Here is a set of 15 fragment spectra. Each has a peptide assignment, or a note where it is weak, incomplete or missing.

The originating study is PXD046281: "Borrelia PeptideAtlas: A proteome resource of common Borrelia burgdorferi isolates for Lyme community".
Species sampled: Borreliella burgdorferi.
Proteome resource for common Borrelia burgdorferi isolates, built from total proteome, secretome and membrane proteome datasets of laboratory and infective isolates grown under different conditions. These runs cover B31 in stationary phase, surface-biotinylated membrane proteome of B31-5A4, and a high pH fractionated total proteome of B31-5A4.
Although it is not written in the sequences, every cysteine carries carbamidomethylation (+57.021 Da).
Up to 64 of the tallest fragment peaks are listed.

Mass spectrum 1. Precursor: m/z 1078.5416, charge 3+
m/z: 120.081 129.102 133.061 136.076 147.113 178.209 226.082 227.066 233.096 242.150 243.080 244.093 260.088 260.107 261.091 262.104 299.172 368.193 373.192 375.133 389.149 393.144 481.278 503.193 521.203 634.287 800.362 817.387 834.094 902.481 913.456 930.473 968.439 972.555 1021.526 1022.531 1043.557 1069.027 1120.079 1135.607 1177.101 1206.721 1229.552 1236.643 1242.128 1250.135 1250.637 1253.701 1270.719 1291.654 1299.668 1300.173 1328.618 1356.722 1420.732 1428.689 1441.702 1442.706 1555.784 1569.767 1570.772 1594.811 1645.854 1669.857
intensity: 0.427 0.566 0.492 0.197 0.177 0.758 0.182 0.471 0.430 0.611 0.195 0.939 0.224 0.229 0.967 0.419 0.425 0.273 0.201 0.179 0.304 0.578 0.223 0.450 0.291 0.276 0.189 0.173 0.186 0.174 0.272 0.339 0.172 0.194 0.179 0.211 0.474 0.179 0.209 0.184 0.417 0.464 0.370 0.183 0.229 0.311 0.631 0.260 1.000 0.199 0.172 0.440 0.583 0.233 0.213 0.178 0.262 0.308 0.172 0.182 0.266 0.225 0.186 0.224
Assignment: none found

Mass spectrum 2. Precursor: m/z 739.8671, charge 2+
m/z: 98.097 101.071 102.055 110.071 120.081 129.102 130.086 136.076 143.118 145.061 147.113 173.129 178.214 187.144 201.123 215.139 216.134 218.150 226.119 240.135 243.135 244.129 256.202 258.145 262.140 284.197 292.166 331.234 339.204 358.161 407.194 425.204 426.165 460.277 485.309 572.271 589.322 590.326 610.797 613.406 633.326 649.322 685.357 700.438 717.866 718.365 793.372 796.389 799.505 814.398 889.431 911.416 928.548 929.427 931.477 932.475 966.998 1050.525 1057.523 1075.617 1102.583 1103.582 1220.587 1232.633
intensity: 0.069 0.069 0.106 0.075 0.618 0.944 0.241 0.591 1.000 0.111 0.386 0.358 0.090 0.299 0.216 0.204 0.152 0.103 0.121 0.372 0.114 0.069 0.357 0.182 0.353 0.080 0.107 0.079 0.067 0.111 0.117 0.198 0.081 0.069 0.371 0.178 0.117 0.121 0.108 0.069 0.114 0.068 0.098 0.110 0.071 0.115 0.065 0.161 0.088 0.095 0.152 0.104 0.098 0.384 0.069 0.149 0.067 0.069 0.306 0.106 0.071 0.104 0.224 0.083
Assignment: [+42.0106]-TLYKDELFYDK with an M+2 precursor
Conf.: 99%
Matched intensity: 45%; Order not fixed by the main ion series: T1-L2
Labelled peaks: 102.06 imm(E) | 120.08 imm(F) | 129.10 y1-H2O | 130.09 y1-NH3 | 136.08 imm(Y) | 147.11 y1 | 244.13 y2-H2O | 262.14 y2 | 358.16 internal-DEL | 407.19 y3-H2O | 425.20 y3 | 426.17 internal-FYD | 572.27 y4 | 610.80 y9++ | 685.36 y5 | 796.39 y6-H2O | 814.40 y6 | 911.42 y7-H2O | 929.43 y7 | 1057.52 y8 | 1220.59 y9

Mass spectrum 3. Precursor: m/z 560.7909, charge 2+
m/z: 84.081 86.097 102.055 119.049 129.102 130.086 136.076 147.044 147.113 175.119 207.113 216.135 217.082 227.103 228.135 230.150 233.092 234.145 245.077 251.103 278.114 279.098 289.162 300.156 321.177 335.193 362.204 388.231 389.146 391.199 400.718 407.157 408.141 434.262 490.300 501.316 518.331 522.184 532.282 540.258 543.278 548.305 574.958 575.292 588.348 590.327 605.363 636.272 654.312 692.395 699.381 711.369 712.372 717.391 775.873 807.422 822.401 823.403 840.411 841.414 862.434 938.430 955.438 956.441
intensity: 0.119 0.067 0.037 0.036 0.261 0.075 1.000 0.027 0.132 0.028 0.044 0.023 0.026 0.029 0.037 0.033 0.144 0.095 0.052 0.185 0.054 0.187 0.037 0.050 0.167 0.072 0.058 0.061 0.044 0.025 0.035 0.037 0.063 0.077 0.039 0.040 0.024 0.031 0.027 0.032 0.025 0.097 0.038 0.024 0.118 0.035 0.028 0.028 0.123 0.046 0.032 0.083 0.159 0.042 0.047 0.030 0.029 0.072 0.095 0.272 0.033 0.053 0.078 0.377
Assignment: [+42.0106]-SSKLDNLSSK
Conf.: 90%
Matched intensity: 21%; Order not fixed by the main ion series: S1-S2, K3-D5
Labelled peaks: 84.08 imm(K-NH3) | 86.10 imm(L/I) | 102.06 a1 | 129.10 y1-H2O | 130.09 y1-NH3 | 147.11 y1 | 216.14 y2-H2O | 217.08 b2 | 234.15 y2 | 321.18 y3 | 434.26 y4 | 548.31 y5

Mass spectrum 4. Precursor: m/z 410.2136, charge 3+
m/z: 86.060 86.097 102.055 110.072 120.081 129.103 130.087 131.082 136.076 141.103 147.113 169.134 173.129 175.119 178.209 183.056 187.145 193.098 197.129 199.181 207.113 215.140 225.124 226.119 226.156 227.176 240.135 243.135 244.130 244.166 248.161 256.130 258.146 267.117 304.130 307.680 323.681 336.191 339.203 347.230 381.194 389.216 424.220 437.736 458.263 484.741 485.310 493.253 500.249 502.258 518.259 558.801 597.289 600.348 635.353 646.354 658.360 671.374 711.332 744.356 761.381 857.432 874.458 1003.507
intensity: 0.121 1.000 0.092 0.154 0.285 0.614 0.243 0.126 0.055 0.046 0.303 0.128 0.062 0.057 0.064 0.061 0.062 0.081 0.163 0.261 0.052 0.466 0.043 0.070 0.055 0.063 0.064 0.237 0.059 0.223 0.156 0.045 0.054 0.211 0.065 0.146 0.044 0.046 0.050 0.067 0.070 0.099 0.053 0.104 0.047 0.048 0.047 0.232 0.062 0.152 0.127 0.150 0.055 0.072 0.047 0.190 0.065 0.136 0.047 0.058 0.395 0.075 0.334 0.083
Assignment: [-18.0106]-ERSN[+0.9840]LKENQK
Conf.: 95%
Matched intensity: 37%; Order not fixed by the main ion series: E1-S3, N4-L5, N8-Q9
Labelled peaks: 86.10 imm(L/I) | 102.06 imm(E) | 129.10 y1-H2O | 130.09 y1-NH3 | 147.11 y1 | 258.15 y2-NH3 | 323.68 y5++ | 389.22 y3 | 437.74 y7++ | 500.25 y4-H2O | 518.26 y4 | 646.35 y5 | 857.43 y7-NH3 | 874.46 y7

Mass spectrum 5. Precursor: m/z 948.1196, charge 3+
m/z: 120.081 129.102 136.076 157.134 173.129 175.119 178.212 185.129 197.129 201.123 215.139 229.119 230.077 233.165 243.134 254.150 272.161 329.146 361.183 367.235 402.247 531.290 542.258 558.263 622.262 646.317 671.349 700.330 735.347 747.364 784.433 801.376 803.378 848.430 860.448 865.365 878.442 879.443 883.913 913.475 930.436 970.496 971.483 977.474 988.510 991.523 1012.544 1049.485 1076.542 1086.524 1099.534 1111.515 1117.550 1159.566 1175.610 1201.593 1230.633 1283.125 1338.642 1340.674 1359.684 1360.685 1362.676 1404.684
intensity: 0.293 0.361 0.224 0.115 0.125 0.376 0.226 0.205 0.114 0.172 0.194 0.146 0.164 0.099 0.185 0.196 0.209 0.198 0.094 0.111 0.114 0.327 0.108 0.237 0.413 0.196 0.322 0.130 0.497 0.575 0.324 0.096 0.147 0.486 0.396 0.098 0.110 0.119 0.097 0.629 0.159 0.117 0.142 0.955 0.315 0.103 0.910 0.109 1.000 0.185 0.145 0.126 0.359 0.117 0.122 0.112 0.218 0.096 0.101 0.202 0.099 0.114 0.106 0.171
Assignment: no confident match

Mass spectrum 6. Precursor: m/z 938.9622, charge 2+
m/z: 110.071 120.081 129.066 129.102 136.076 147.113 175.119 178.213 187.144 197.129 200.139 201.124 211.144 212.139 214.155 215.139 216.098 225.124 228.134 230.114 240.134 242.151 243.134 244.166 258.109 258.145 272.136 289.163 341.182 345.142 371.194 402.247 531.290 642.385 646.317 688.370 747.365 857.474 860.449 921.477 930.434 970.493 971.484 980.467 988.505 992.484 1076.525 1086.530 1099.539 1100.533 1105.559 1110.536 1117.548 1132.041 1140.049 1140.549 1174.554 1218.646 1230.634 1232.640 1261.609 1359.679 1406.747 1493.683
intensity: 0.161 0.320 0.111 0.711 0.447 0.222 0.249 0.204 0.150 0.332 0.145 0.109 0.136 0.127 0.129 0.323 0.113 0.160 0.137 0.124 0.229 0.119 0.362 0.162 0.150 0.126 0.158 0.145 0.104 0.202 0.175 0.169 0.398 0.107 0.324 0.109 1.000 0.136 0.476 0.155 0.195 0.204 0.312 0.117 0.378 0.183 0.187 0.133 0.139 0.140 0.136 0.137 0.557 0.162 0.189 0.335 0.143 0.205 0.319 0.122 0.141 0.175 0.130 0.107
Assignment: unassigned

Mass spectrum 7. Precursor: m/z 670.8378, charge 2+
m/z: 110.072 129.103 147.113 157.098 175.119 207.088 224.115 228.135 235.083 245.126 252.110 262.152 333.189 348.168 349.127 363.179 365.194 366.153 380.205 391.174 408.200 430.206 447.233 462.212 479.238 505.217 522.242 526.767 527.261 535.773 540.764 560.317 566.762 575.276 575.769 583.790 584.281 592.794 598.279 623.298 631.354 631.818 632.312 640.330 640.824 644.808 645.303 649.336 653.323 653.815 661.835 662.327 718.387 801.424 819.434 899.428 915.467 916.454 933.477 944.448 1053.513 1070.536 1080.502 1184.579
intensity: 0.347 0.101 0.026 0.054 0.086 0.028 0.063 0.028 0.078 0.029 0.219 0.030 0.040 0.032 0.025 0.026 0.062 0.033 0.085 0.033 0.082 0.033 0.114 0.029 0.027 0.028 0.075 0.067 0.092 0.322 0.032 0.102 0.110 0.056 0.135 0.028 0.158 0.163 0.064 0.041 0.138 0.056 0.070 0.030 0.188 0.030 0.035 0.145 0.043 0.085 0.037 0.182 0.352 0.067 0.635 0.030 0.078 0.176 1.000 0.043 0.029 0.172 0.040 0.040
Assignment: [+42.0106]-INHNTSAINASR with an M+1 precursor
Conf.: 65%
Next best: [+42.0106]-IN[+0.9840]HNTSAINASR (prob. 35%)
Labelled peaks (best match): 110.07 imm(H) | 175.12 y1 | 224.12 internal-NH-CO | 228.14 internal-IN | 245.13 y2-NH3 | 252.11 internal-NH | 262.15 y2 | 333.19 y3 | 366.15 internal-NHN | 430.21 y4-NH3 | 447.23 y4 | 526.77 y10-H2O++ | 527.26 y10-NH3++ | 535.77 y10++ | 560.32 y5 | 583.79 y11-H2O++ | 584.28 y11-NH3++ | 592.79 y11++ | 631.35 y6 | 718.39 y7 | 801.42 y8-H2O | 819.43 y8 | 915.47 y9-H2O | 916.45 y9-NH3 | 933.48 y9 | 1053.51 y10-NH3 | 1070.54 y10 | 1184.58 y11

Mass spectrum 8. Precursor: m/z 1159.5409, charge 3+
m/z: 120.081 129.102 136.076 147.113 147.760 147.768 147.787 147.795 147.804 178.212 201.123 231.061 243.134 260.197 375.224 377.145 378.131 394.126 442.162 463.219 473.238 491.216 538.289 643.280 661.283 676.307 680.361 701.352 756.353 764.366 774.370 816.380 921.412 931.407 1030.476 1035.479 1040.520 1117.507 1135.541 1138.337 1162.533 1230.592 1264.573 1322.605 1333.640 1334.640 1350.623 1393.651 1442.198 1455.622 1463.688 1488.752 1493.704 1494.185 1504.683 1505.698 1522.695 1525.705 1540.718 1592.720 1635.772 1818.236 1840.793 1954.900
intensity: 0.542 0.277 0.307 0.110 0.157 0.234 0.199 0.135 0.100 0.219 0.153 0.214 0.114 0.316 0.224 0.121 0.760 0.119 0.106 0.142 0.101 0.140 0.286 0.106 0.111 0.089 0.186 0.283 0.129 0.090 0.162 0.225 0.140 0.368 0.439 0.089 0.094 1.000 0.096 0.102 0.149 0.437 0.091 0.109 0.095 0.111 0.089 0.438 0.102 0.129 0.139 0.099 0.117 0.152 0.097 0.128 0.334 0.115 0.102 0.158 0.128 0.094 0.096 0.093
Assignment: N[+0.9840]DFISTLSSASSKADADELEYLSVDDYYDLK with an M+1 precursor
Conf.: 90%
Matched intensity: 67%; Order not fixed by the main ion series: N1-D2, S5-D15, A16-E18
Labelled peaks: 120.08 imm(F) | 129.10 y1-H2O | 136.08 imm(Y) | 147.11 y1 | 201.12 internal-IS | 231.06 b2 | 243.13 internal-EL | 260.20 y2 | 375.22 y3 | 378.13 b3 | 394.13 internal-DDY | 442.16 internal-DYY | 463.22 a4 | 491.22 b4 | 538.29 y4 | 661.28 b6-H2O | 701.35 y5 | 774.37 b7-H2O | 816.38 y6 | 931.41 y7 | 1030.48 y8 | 1117.51 y9 | 1230.59 y10 | 1322.61 b13-NH3 | 1393.65 y11 | 1504.68 y12-H2O | 1505.70 y12-H2O 13C | 1522.70 y12 | 1525.71 b15 | 1540.72 y28-H2O++ | 1635.77 y13

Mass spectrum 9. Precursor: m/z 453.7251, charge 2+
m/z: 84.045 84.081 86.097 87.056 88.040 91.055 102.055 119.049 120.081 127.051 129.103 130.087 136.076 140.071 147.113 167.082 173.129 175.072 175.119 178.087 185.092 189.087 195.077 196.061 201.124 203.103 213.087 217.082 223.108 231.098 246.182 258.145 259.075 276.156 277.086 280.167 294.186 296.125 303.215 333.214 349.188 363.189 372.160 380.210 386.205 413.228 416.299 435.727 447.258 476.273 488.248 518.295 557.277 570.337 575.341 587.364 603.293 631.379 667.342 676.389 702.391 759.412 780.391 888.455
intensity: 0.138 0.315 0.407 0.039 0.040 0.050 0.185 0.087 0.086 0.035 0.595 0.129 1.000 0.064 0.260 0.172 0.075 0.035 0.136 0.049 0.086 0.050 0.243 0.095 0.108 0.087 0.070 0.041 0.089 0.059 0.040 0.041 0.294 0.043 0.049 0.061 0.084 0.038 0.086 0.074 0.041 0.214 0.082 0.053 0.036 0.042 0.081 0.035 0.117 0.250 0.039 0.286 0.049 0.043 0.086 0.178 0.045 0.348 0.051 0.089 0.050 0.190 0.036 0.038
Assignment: SIN[+0.9840]DIDTK
Conf.: 99%
Matched intensity: 29%; Order not fixed by the main ion series: S1-I2, N3-D4, D6-T7
Labelled peaks: 84.08 imm(K-NH3) | 86.10 imm(L/I) | 88.04 imm(D) | 129.10 y1-H2O | 130.09 y1-NH3 | 147.11 y1 | 173.13 a2 | 201.12 b2 | 363.19 y3 | 476.27 y4

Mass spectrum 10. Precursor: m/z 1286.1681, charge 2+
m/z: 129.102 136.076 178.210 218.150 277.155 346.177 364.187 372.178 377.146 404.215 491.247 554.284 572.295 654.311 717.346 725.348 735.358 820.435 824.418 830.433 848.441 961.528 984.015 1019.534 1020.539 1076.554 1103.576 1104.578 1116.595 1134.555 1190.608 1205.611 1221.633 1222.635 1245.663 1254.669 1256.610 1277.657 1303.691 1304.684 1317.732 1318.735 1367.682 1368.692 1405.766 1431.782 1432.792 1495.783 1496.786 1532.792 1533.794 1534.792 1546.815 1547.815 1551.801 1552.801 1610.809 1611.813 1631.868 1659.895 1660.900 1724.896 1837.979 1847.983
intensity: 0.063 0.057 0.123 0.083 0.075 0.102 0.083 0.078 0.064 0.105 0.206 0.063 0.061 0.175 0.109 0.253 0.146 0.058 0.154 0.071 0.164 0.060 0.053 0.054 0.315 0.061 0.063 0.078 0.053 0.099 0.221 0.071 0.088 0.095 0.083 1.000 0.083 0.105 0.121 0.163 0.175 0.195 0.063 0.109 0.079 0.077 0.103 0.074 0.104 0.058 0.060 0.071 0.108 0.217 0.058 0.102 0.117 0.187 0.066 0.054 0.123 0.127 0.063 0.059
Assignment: IYSIEELIDKISM[+15.9949]PVVAYSGEAK
Conf.: 99%
Matched intensity: 62%; Order not fixed by the main ion series: I1-Y2, I4-E6, S12-M13, P14-V15, G20-E21, A22-K23
Labelled peaks: 129.10 y1-H2O | 136.08 imm(Y) | 218.15 y2 | 277.16 b2 | 346.18 b3-H2O | 364.19 b3 | 372.18 internal-IEE | 404.22 y4 | 491.25 y5 | 654.31 y6 | 717.35 b6-H2O | 725.35 y7 | 735.36 b6 | 820.44 a7 | 824.42 y8 | 830.43 b7-H2O | 848.44 b7 | 961.53 b8 | 1020.54 y10 | 1076.55 b9 | 1103.58 y11-CH4SO | 1104.58 y20++ | 1190.61 y12-CH4SO | 1277.66 precursor-NH3++ | 1303.69 y13-CH4SO | 1304.68 y13-CH4SO 13C | 1317.73 b11 | 1318.74 b11 13C | 1367.68 y13 | 1431.78 y14-CH4SO | 1432.79 y14-CH4SO 13C | 1495.78 y14 | 1496.79 y14 13C | 1533.79 b13-H2O | 1534.79 b13-H2O 13C | 1546.82 y15-CH4SO | 1551.80 b13 | 1552.80 b13 13C | 1610.81 y15 | 1611.81 y15 13C | 1659.90 y16-CH4SO

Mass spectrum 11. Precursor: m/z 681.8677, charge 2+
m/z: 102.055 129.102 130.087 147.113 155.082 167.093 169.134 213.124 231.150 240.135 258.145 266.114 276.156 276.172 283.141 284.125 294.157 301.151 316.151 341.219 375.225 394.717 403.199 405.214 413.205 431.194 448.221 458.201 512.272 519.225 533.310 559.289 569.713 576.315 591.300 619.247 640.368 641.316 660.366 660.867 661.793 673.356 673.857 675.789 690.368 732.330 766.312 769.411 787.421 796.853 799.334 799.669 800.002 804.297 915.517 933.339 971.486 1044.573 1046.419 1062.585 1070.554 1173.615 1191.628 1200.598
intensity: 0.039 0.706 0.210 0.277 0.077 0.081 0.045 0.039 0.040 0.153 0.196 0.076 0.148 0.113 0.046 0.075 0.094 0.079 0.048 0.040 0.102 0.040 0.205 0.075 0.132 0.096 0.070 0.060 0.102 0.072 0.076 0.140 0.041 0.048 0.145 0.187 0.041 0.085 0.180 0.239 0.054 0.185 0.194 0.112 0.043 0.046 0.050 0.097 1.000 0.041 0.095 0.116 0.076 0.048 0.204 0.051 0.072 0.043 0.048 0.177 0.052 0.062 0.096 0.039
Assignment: none found

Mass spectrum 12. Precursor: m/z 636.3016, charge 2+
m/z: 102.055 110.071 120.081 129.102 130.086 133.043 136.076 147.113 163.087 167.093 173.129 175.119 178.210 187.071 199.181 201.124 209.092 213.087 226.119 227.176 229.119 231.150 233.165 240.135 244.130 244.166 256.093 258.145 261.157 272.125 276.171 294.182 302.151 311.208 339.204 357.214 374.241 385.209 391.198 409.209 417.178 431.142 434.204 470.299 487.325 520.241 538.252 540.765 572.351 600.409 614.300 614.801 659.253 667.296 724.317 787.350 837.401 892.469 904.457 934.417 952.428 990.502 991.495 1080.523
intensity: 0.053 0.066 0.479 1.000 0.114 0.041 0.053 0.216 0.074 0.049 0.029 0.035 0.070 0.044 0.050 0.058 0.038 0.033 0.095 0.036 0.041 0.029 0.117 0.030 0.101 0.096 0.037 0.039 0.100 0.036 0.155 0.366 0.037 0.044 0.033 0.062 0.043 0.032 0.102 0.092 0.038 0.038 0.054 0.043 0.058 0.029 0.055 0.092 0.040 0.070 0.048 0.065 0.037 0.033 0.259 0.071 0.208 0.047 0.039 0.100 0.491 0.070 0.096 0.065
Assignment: [+42.0106]-FKDLGEEN[+0.9840]FK with an M+2 precursor
Conf.: 90%
Matched intensity: 67%; Order not fixed by the main ion series: none
Labelled peaks: 102.06 imm(E) | 120.08 imm(F) | 129.10 y1-H2O | 130.09 y1-NH3 | 147.11 y1 | 187.07 internal-GE | 201.12 internal-DL-CO | 229.12 internal-DL | 244.13 internal-KD | 276.17 y2-H2O | 294.18 y2 | 357.21 internal-KDL | 391.20 y3-H2O | 409.21 y3 | 431.14 internal-GEEN[+0.9840] | 520.24 y4-H2O | 538.25 y4 | 540.77 y9++ | 667.30 y5 | 724.32 y6 | 837.40 y7 | 934.42 y8-H2O | 952.43 y8 | 1080.52 y9

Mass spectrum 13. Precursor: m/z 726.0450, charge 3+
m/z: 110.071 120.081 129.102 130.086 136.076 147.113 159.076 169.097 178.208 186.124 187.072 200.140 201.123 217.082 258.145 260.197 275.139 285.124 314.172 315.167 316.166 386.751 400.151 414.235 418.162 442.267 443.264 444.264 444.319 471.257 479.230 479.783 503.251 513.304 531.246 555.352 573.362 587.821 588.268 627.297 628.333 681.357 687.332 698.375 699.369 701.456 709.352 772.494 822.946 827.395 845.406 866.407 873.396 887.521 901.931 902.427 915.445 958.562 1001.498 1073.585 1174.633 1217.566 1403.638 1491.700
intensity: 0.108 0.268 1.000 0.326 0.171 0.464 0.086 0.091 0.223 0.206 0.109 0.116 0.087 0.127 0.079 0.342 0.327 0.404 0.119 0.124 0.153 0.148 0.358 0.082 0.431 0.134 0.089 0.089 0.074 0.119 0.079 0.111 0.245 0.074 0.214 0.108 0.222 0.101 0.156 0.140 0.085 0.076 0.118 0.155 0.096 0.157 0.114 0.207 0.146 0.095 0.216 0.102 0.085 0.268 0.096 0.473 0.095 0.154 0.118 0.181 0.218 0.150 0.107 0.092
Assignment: unidentified

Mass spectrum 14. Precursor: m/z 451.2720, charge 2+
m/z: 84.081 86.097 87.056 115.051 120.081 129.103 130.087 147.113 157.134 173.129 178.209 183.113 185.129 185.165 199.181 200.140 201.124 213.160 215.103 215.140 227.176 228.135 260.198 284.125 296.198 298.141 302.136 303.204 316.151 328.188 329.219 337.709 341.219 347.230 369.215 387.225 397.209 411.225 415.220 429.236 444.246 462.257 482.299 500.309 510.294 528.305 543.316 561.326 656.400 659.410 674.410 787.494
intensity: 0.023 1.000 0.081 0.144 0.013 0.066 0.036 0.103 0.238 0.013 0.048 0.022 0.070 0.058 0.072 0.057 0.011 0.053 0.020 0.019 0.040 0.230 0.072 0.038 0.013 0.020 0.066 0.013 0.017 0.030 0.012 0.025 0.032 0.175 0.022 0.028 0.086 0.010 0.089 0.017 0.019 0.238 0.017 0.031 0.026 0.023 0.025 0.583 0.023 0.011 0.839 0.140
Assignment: [+42.0106]-AIIVDSLK with an M+1 precursor
Conf.: 90%
Matched intensity: 76%; Order not fixed by the main ion series: none
Labelled peaks: 84.08 imm(K-NH3) | 86.10 imm(L/I) | 129.10 y1-H2O | 130.09 y1-NH3 | 147.11 y1 | 173.13 internal-SL-CO | 183.11 internal-SL-H2O | 185.17 internal-IV-CO | 199.18 internal-II-CO | 201.12 internal-SL | 213.16 internal-IV | 215.10 internal-VD | 227.18 internal-II | 260.20 y2 | 284.13 internal-VDS-H2O | 298.14 internal-DSL-H2O | 302.14 internal-VDS | 316.15 internal-DSL | 328.19 internal-IVD | 329.22 y3-H2O | 337.71 y6++ | 347.23 y3 | 415.22 internal-IVDS | 444.25 y4-H2O | 462.26 y4 | 543.32 y5-H2O | 561.33 y5 | 656.40 y6-H2O | 674.41 y6 | 787.49 y7

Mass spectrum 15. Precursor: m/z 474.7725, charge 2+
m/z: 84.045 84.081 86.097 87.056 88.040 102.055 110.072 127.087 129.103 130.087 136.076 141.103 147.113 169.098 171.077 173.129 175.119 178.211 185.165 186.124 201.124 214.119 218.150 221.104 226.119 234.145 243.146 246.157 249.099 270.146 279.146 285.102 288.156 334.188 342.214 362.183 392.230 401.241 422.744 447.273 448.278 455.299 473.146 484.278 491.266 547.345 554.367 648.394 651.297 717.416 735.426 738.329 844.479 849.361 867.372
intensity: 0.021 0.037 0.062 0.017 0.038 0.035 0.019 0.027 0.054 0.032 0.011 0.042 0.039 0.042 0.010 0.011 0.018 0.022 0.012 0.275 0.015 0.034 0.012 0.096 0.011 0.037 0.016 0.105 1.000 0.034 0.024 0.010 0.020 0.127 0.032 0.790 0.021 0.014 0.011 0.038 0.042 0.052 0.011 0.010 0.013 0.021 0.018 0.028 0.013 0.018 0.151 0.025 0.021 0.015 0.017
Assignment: no peptide assigned